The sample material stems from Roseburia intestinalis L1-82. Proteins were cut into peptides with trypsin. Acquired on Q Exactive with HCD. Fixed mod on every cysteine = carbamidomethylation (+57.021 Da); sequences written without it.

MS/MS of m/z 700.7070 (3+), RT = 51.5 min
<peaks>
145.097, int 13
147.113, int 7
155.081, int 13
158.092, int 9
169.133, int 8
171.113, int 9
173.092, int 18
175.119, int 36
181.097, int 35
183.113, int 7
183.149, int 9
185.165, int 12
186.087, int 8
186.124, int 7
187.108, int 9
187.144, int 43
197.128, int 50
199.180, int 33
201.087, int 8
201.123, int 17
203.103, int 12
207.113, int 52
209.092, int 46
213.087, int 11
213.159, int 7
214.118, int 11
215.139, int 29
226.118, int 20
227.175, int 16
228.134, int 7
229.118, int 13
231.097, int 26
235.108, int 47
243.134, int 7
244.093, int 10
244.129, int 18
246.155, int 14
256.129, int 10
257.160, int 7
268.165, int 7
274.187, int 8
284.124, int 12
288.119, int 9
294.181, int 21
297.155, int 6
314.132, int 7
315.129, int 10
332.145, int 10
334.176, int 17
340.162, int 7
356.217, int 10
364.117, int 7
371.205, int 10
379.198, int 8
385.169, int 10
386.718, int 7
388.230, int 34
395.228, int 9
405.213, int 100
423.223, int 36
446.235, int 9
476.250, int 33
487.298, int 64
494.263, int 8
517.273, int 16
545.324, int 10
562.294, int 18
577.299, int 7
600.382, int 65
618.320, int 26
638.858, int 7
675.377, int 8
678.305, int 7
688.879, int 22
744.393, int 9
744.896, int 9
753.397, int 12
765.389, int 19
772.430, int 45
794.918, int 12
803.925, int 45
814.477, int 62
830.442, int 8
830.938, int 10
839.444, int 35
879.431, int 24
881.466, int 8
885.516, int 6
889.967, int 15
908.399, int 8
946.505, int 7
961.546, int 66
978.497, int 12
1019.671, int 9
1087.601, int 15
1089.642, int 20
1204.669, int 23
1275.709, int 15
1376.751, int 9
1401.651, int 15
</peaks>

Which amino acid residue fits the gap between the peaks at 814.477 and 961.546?
Between the peaks lies a gap of 147.069, matching phenylalanine (F), for which the residue mass is 147.068.

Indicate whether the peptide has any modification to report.
Yes. To report: cyclisation to pyroglutamate on the N-terminus.

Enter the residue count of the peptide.
Number of residues: 19.

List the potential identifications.
- [Gln->pyro-Glu]-QPLTATETADKFDVLVNVR, high

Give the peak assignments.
{"int. TA-CO": 145.097, "int. TA-H2O": 155.081, "y1-NH3+": 158.092, "int. TA": 173.092, "y1+": 175.119, "a2+": 181.097, "int. VL-CO": 185.165, "int. VN-CO": 186.124, "int. LT-CO": 187.144, "int. LT-H2O": 197.128, "int. TE-CO": 203.103, "b2+": 209.092, "int. TE-H2O": 213.087, "int. VL": 213.159, "int. VN": 214.118, "int. LT": 215.139, "int. TE": 231.097, "int. DK": 244.129, "y2-NH3+": 257.160, "y2+": 274.187, "int. TAD": 288.119, "a3+": 294.181, "int. TET-H2O": 314.132, "int. TET": 332.145, "y3-NH3+": 371.205, "y3+": 388.230, "a4+": 395.228, "b4-H2O+": 405.213, "b4+": 423.223, "b5-H2O+": 476.250, "y4+": 487.298, "b5+": 494.263, "y9++": 545.324, "b6-H2O+": 577.299, "y5+": 600.382, "y12++": 688.879, "y13-H2O++": 744.393, "y13-H2O++ iso1": 744.896, "y13++": 753.397, "y14-H2O++": 794.918, "y14++": 803.925, "y7+": 814.477, "y15-H2O++": 830.442, "y15-H2O++ iso1": 830.938, "y15++": 839.444, "y16++": 889.967, "y17++": 946.505, "y8+": 961.546, "y9+": 1089.642, "y10+": 1204.669, "y11+": 1275.709, "y12+": 1376.751, "b13+": 1401.651}
Apparently also in the isolation window: SFVAGADISEM[Oxidation]VNFTAAEAR, charge 3, m/z 701.33; its peaks: b2+ 235.108, y2+ 246.155, b3+ 334.176, y4+ 446.235, y5+ 517.273, y6+ 618.320, y7+ 765.389, y8+ 879.431, y9+ 978.497